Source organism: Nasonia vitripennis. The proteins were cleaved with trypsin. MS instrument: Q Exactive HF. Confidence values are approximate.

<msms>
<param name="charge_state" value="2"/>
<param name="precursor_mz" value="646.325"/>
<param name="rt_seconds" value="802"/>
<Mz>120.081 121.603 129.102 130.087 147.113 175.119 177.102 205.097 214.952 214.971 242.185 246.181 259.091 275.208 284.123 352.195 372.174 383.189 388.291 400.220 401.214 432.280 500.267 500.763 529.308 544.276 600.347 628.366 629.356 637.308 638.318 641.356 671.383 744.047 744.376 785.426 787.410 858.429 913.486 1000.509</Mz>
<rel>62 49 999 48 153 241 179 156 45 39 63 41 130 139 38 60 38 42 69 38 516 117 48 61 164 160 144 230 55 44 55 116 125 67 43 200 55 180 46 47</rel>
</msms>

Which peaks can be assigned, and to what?
y1 175.12 | y3 401.21 | y4 529.31 | y5 600.35 | y6 671.38 | y7 785.43 | y8 913.49 | y9 1000.51 | y9++ 500.76 | y10++ 544.28 | b2 205.10 | a2 177.10 | Imm-F 120.08

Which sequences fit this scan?
GFSSQNAAKPER, confident, 99%